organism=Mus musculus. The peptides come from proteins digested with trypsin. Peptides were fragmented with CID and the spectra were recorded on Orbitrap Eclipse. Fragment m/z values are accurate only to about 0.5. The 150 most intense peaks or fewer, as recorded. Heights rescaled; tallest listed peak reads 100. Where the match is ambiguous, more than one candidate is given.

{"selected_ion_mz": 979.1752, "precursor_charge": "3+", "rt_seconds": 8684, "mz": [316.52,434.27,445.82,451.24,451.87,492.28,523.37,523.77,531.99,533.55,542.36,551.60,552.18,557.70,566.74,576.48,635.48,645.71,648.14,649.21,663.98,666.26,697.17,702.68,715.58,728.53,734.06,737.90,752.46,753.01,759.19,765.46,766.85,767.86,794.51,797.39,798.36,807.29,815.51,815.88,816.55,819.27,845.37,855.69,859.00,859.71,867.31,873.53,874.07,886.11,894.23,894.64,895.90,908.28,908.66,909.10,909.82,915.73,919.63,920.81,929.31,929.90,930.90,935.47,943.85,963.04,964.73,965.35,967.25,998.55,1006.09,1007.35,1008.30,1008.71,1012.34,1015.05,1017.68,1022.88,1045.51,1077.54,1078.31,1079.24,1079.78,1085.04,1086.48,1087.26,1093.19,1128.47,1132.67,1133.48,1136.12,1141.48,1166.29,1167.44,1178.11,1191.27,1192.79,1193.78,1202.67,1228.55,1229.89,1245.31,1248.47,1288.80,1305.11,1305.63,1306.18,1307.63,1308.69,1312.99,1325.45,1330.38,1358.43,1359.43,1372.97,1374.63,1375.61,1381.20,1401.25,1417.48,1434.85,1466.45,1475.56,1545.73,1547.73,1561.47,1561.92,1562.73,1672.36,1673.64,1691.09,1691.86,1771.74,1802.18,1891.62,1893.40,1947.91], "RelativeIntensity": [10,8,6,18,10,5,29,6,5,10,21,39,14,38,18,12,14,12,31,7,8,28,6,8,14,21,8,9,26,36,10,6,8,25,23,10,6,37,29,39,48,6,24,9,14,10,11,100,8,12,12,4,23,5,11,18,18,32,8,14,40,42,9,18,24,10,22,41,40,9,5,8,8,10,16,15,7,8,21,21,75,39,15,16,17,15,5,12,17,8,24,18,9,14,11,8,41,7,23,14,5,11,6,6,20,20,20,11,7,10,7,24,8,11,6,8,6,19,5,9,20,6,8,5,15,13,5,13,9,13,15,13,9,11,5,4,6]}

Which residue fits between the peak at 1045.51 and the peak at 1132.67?
The step is 87.16; serine (S) has residue mass 87.03 and matches it.

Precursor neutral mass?
Take the m/z, subtract 1.00728, multiply what remains by 3, and you get 2934.504 Da.

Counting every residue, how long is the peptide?
Its length is 23 residues.

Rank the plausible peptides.
[+304.2071]-IDDFIHSLEQQNIALEVDAFGTR
Assignment confidence: almost certain

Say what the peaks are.
y6 (666.26), y7 (765.46), y8 (894.23), y9 (1007.35), y10 (1078.31), y12 (1305.63), y14 (1561.92), b3 (648.14), b5 (908.28), b6 (1045.51), b6^2 (523.37), b7 (1132.67), b7^2 (566.74), b9 (1374.63), b11^2 (815.88), b13^2 (929.90), b14^2 (965.35), b16^2 (1086.48), b18^2 (1192.79), b19^2 (1228.55), b22^2 (1381.20), b11-H2O^2 or b11-NH3^2 (807.29), y10 iso1 (1079.24), b7 iso1 (1133.48), b9 iso1 (1375.61)

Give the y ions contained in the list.
y6, y7, y8, y9, y10, y12 and y14.

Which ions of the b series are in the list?
b3, b5, b6, b7, b9, b11, b13, b14, b16, b18, b19 and b22.